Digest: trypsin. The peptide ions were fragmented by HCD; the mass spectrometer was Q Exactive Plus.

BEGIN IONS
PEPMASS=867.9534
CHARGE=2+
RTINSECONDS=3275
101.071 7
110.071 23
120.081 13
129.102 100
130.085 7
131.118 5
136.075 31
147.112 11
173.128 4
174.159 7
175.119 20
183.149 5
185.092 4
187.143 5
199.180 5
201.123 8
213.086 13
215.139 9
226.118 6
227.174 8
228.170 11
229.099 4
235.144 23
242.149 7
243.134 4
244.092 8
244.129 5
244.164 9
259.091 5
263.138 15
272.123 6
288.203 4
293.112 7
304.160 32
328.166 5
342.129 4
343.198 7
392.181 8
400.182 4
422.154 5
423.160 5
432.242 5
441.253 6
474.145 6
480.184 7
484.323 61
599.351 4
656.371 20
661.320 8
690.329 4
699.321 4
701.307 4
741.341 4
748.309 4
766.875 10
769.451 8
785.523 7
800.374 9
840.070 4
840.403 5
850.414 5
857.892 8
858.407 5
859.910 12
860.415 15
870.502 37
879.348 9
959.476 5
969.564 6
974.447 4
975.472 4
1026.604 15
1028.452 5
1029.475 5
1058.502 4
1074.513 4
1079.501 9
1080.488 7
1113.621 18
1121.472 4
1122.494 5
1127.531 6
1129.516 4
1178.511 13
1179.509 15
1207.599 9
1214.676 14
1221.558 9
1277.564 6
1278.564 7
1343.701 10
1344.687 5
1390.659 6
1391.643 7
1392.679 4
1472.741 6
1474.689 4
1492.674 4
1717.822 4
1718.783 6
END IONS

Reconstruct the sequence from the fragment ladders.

A neutral mass of 1733.892 Da follows from the precursor at m/z 867.9534 with charge 2+.

y series from the C-terminal end, starting value H2O + H+ (19.018):
y1 175.119: +156.101 = R
y2 288.203: +113.084 = L/I
y4 484.323: +196.120 = a gap consistent with P + V
y5 599.351: +115.028 = D
y6 656.371: +57.020 = G
y7 769.451: +113.080 = L/I
y8 870.502: +101.051 = T
y9 969.564: +99.062 = V
y10 1026.604: +57.040 = G
y11 1113.621: +87.017 = S
y12 1214.676: +101.055 = T
y13 1343.701: +129.025 = E
y14 1472.741: +129.040 = E
Spacing between the final y ion and MH+: 262.16 = a gap of unknown composition

From the N-terminus, the b series, with one proton (1.007) as its origin:
b2 263.138: +262.131 = a gap consistent with V + Y
b3 392.181: +129.043 = E

What the steps support is <262.131>EETSGVTLGD<196.120>LR; they leave the rest open. Each L may be isoleucine.

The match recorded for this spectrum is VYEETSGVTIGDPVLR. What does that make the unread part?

- VY: calculated 262.132, observed 262.131
- PV: calculated 196.121, observed 196.120
Peptide mass: 1733.884 Da (calculated).

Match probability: 0.99
Peak assignments: y1 +R (175.119) | y2 +L (288.203) | y4 +PV (484.323) | y5 +D (599.351) | y6 +G (656.371) | y7 +I (769.451) | y8 +T (870.502) | y9 +V (969.564) | y10 +G (1026.604) | y11 +S (1113.621) | y12 +T (1214.676) | y13 +E (1343.701) | y14 +E (1472.741) | b2 +VY (263.138) | b3 +E (392.181) | b7-H2O (748.309) | a2 (235.144) | internal SGV-H2O (226.118) | internal SGV (244.129) | internal YEE (422.154) | imm Y (136.075)